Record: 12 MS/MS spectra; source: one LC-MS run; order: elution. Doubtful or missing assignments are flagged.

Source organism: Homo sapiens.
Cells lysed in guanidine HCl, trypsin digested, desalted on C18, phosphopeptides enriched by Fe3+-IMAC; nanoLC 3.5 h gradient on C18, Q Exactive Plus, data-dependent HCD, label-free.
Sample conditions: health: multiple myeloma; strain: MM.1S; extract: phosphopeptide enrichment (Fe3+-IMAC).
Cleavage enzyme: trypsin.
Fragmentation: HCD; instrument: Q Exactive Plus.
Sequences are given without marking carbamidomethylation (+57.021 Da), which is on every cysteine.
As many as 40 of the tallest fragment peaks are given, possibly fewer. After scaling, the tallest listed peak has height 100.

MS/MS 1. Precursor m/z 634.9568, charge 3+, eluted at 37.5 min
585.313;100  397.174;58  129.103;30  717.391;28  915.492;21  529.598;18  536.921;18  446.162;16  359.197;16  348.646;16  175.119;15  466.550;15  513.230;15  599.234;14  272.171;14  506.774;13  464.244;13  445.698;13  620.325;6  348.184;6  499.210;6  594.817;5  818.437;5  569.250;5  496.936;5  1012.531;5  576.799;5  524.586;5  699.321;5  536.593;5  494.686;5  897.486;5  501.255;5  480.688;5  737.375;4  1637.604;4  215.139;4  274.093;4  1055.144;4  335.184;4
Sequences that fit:
* KHS(ph)PS(ph)PPPPTPTESRK (prob. 0.99)
Ions assigned:
m/z 397.174: b7-98(2+)
m/z 129.103: y1-18
m/z 717.391: y6
m/z 915.492: y8
m/z 446.162: b7(2+)
m/z 359.197: y6(2+)
m/z 348.646: b6-98(2+)
m/z 599.234: b5-98
m/z 506.774: y9(2+)
m/z 445.698: b8-98(2+)
m/z 620.325: y5
m/z 594.817: y11-18(2+)
m/z 818.437: y7
m/z 1012.531: y9
m/z 494.686: b8(2+)
m/z 897.486: y8-18
m/z 335.184: b3-98

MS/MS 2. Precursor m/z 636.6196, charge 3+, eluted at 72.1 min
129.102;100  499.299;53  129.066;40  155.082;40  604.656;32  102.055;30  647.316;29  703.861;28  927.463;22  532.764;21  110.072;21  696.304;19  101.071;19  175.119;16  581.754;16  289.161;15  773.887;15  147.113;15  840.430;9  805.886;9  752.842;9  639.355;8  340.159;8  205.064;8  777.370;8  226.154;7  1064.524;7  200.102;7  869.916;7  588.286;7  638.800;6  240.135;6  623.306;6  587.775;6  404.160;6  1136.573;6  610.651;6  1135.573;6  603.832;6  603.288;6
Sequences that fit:
* AGAGM(ox)ITQHSSNAS(ph)PINR (prob. 0.95)
Ions assigned:
m/z 499.299: y4
m/z 129.066: b2
m/z 647.316: y12-98(2+)
m/z 703.861: y13-98(2+)
m/z 927.463: y9-98
m/z 532.764: y10-98(2+)
m/z 110.072: immonium H
m/z 696.304: y12(2+)
m/z 101.071: a2
m/z 175.119: y1
m/z 581.754: y10(2+)
m/z 289.161: y2
m/z 840.430: y8-98
m/z 805.886: y15-98(2+)
m/z 752.842: y13(2+)
m/z 639.355: y6-98
m/z 340.159: b5-64
m/z 205.064: int(GM(ox))
m/z 777.370: y14-98(2+)
m/z 1064.524: y10-98
m/z 200.102: b3
m/z 869.916: y17-98(2+)
m/z 404.160: b5

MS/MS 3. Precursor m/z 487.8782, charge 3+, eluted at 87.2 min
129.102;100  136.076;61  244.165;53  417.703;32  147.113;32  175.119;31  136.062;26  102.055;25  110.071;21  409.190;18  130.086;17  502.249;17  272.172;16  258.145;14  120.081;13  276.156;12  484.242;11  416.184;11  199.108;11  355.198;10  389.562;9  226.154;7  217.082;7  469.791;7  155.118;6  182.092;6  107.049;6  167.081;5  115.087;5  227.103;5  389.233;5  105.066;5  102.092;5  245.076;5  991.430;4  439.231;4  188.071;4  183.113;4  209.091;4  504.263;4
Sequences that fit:
* KDEGSYS(ph)LEEPK (prob. 0.45)
* KDEGS(ph)YSLEEPK (prob. 0.25)
* KDEGSY(ph)SLEEPK (prob. 0.20)
The peaks do not settle the modification site.
Ions assigned under the best match:
m/z 129.102: y1-18
m/z 136.076: immonium Y
m/z 244.165: y2
m/z 147.113: y1
m/z 102.055: immonium E
m/z 130.086: y1-17
m/z 502.249: y4
m/z 484.242: y4-18
m/z 355.198: y3-18
m/z 226.154: y2-18
m/z 227.103: b2-17
m/z 991.430: b9-98

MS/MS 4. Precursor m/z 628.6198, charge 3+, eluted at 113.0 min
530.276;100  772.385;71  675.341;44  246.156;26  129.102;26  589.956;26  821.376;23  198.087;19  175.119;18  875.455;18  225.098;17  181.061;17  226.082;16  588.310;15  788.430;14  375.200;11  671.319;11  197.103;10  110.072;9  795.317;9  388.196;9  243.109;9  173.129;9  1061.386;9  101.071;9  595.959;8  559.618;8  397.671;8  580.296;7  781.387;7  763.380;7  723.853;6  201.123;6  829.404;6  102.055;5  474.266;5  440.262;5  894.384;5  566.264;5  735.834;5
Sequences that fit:
* QNPSRCS(ph)VSLSNVEAR (prob. 0.85)
* QNPS(ph)RCSVSLSNVEAR (prob. 0.10)
The peaks do not settle the modification site.
Ions assigned under the best match:
m/z 772.385: y14-98(2+)
m/z 675.341: y6
m/z 246.156: y2
m/z 821.376: y14(2+)
m/z 175.119: y1
m/z 875.455: y8
m/z 225.098: b2-18
m/z 226.082: b2-17
m/z 588.310: y5
m/z 788.430: y7
m/z 375.200: y3
m/z 243.109: b2
m/z 173.129: int(SL-28)
m/z 101.071: a1
m/z 595.959: precursor-98(3+)
m/z 723.853: y13-98(2+)
m/z 201.123: int(SL)
m/z 829.404: y15-98(2+)
m/z 102.055: immonium E
m/z 474.266: y4
m/z 566.264: b5-17

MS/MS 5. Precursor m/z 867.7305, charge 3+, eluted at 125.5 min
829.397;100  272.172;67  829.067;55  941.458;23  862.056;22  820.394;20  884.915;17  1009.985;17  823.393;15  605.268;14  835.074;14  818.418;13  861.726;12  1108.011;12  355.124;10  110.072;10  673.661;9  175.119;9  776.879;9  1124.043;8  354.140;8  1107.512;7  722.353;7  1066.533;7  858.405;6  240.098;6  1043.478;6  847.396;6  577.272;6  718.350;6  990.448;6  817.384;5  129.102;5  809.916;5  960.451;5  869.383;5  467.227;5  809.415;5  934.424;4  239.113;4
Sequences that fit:
* QQDLHLESPQRQPEYSPES(ph)PR (prob. 0.80)
* QQDLHLESPQRQPEYS(ph)PESPR (prob. 0.20)
The peaks do not settle the modification site.
Ions assigned under the best match:
m/z 272.172: y2
m/z 941.458: y16-98(2+)
m/z 862.056: precursor-17(3+)
m/z 820.394: y14-98(2+)
m/z 884.915: y15-98(2+)
m/z 1009.985: y17-98(2+)
m/z 605.268: b5-17
m/z 835.074: precursor-98(3+)
m/z 861.726: precursor-18(3+)
m/z 355.124: b3-17
m/z 110.072: immonium H
m/z 175.119: y1
m/z 776.879: y13-98(2+)
m/z 1124.043: y19-98(2+)
m/z 354.140: b3-18
m/z 722.353: b12-17(2+)
m/z 1066.533: y18-98(2+)
m/z 240.098: b2-17
m/z 1043.478: y9-98
m/z 847.396: b7-17
m/z 718.350: b6-17
m/z 990.448: y16(2+)
m/z 817.384: y7-98
m/z 960.451: b16-17(2+)
m/z 869.383: y14(2+)
m/z 467.227: b4-18
m/z 934.424: b8-17
m/z 239.113: b2-18

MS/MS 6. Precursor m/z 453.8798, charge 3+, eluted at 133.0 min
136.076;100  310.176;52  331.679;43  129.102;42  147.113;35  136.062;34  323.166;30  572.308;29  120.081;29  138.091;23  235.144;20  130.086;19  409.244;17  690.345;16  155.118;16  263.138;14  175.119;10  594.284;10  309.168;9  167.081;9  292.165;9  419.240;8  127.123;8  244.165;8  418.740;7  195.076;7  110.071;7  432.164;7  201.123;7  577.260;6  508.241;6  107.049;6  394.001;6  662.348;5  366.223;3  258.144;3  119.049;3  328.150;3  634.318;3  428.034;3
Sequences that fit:
* KESYS(ph)IYVYK (prob. 0.98)
Ions assigned:
m/z 136.076: immonium Y
m/z 310.176: y2
m/z 129.102: y1-18
m/z 147.113: y1
m/z 572.308: y4
m/z 235.144: int(YV-28)
m/z 130.086: y1-17
m/z 409.244: y3
m/z 690.345: b6-98
m/z 263.138: int(YV)
m/z 292.165: y2-18
m/z 577.260: b5-98
m/z 508.241: b4
m/z 258.144: b2
m/z 328.150: b3-17

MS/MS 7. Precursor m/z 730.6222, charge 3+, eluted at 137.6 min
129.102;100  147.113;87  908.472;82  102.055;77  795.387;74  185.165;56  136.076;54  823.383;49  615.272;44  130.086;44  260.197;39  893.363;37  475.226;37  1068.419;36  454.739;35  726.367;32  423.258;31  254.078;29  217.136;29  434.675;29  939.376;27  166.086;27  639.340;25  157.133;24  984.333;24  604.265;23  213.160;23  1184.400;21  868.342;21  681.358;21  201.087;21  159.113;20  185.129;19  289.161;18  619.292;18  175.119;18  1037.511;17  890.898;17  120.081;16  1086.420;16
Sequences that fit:
* KDNQES(ph)SDAELS(ph)SSEYIK (prob. 0.55)
* KDNQESS(ph)DAELS(ph)SSEYIK (prob. 0.40)
The peaks do not settle the modification site.
Ions assigned under the best match:
m/z 129.102: y1-18
m/z 147.113: y1
m/z 908.472: y8-98
m/z 102.055: immonium E
m/z 795.387: y7-98
m/z 136.076: immonium Y
m/z 615.272: b5
m/z 130.086: y1-17
m/z 260.197: y2
m/z 893.363: y7
m/z 454.739: y8-98(2+)
m/z 726.367: y6
m/z 423.258: y3
m/z 639.340: y5
m/z 984.333: b8
m/z 1184.400: b10
m/z 201.087: int(AE)
m/z 1037.511: y9-98
m/z 1086.420: b10-98

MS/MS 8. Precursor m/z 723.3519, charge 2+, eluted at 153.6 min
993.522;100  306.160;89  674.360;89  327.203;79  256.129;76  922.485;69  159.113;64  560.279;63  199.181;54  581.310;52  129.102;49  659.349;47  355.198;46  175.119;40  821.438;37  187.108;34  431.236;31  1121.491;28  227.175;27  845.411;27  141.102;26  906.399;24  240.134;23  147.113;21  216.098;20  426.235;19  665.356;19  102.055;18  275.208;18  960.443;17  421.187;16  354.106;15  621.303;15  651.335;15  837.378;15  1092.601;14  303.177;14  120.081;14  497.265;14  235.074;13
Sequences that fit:
* SVS(ph)VATGLNMMKK (prob. 0.99)
Ions assigned:
m/z 993.522: y9
m/z 674.360: precursor-98(2+)
m/z 256.129: b3-98
m/z 922.485: y8
m/z 159.113: a2
m/z 581.310: y11-98(2+)
m/z 129.102: y1-18
m/z 355.198: b4-98
m/z 821.438: y7
m/z 187.108: b2
m/z 147.113: y1
m/z 426.235: b5-98
m/z 275.208: y2
m/z 354.106: b3
m/z 651.335: y5
m/z 497.265: y9(2+)

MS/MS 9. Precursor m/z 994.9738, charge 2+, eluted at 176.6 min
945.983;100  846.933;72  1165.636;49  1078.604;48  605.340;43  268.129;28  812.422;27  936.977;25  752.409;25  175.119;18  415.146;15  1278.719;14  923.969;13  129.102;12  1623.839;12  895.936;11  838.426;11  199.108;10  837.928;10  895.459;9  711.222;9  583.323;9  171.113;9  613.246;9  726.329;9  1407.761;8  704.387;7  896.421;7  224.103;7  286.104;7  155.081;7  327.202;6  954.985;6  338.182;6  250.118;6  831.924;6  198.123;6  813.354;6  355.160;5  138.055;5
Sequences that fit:
* TPS(ph)SEEISPTKFPGLYR (prob. 0.99)
Ions assigned:
m/z 945.983: precursor-98(2+)
m/z 846.933: y15-98(2+)
m/z 1165.636: y10
m/z 1078.604: y9
m/z 605.340: y5
m/z 268.129: b3-98
m/z 812.422: y14(2+)
m/z 752.409: y6
m/z 175.119: y1
m/z 1278.719: y11
m/z 1623.839: y14
m/z 199.108: b2
m/z 895.459: y16-98(2+)
m/z 711.222: b6
m/z 583.323: y10(2+)
m/z 171.113: a2
m/z 613.246: b6-98
m/z 726.329: b7-98
m/z 1407.761: y12
m/z 704.387: y12(2+)
m/z 155.081: int(PG)
m/z 327.202: int(PTK)
m/z 338.182: y2
m/z 355.160: b4-98

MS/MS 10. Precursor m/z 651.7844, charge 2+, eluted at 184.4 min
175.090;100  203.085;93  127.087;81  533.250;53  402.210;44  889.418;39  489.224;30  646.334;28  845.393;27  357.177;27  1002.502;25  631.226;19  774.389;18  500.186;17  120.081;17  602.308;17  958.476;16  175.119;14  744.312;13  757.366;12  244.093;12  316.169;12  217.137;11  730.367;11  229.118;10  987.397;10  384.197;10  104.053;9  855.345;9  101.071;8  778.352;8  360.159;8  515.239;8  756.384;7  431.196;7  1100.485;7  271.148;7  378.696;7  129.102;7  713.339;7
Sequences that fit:
* AMLDQLMGTS(ph)R (prob. 0.80)
* AMLDQLMGT(ph)SR (prob. 0.20)
The peaks do not settle the modification site.
Ions assigned under the best match:
m/z 175.090: a2
m/z 203.085: b2
m/z 533.250: y5-98
m/z 402.210: y4-98
m/z 889.418: y8-98
m/z 646.334: y6-98
m/z 357.177: int(LDQ)
m/z 1002.502: y9-98
m/z 631.226: y5
m/z 774.389: y7-98
m/z 500.186: y4
m/z 175.119: y1
m/z 744.312: y6
m/z 244.093: int(DQ)
m/z 316.169: b3
m/z 229.118: int(LD)
m/z 987.397: y8
m/z 104.053: immonium M
m/z 855.345: y7-17
m/z 101.071: immonium Q
m/z 360.159: int(MLD)
m/z 431.196: b4
m/z 1100.485: y9

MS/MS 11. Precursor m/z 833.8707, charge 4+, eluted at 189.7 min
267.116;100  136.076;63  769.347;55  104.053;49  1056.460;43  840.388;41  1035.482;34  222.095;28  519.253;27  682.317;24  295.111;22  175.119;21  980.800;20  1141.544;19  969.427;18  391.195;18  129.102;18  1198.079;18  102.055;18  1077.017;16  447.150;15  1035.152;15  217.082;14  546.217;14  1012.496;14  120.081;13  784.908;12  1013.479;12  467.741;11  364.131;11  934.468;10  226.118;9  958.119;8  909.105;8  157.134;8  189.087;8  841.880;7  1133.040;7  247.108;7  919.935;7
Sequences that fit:
* MYS(ph)FDDVLEEGKRPPTMTVSEASYQSER (prob. 0.99)
Ions assigned:
m/z 267.116: a2
m/z 136.076: immonium Y
m/z 769.347: y6
m/z 104.053: immonium M
m/z 1056.460: y9
m/z 840.388: y7
m/z 519.253: y4
m/z 682.317: y5
m/z 295.111: b2
m/z 175.119: y1
m/z 1141.544: y20(2+)
m/z 969.427: y8
m/z 391.195: y3
m/z 1198.079: y21(2+)
m/z 102.055: immonium E
m/z 1077.017: y19(2+)
m/z 217.082: int(SE)
m/z 1012.496: y18(2+)
m/z 120.081: immonium F
m/z 364.131: b3-98
m/z 189.087: int(SE-28)
m/z 841.880: y15(2+)
m/z 919.935: y16(2+)

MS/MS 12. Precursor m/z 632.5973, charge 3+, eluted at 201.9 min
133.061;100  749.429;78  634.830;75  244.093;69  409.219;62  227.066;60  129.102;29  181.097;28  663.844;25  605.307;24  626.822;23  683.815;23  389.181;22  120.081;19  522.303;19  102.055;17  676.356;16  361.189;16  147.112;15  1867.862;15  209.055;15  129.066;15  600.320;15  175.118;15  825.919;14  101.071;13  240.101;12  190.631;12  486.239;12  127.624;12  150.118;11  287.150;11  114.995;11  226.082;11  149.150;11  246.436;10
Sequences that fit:
* DQSTS(ph)MS(ph)HINLLFSR (prob. 0.90)
Ions assigned:
m/z 749.429: y6
m/z 244.093: b2
m/z 409.219: y3
m/z 227.066: b2-17
m/z 683.815: y11-98(2+)
m/z 120.081: immonium F
m/z 522.303: y4
m/z 600.320: y10-98(2+)
m/z 175.118: y1
m/z 101.071: immonium Q
m/z 226.082: b2-18